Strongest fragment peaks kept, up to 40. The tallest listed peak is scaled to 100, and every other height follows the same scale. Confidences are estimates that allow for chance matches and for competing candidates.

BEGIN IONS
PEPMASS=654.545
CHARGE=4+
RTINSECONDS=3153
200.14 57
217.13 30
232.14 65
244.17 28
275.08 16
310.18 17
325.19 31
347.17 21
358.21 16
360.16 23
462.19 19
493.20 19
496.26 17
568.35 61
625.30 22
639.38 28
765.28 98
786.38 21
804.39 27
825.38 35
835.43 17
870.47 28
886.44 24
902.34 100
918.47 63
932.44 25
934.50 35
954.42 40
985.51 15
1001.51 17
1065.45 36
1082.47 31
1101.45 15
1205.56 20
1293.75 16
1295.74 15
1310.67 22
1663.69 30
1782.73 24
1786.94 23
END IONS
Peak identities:
232.14 → y2 +GR
347.17 → y3 +D
462.19 → y4 +D
765.28 → y7 +GMD
902.34 → y8 +H
1101.45 → y10 +AQ
1663.69 → y16
1782.73 → y17-H2O
360.16 → internal PFD
Interpretation: VPFDAATLHTSTAMAAQHGMDDDGR
Confidence in the match: high
Modifications: none | Formula: C108H167N33O39S2 | Monoisotopic mass: 2614.1540 Da | Matched intensity: 32% | Bonds covered: 7 of 24 | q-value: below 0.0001 | Residues the ladder does not order: V1-H9, T10-A15, A16-Q17, G19-D21, G24-R25

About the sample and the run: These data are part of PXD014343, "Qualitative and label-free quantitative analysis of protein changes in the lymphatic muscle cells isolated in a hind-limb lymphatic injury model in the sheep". Material from Ovis aries was analysed. Sample conditions: material: primary lymphatic muscle cells (cultured); medium: DMEM high glucose with 10% fetal bovine serum; pooling: cells pooled from three sheep by leg of origin. Digestion was done with trypsin. What were the spectra measured on? Q Exactive.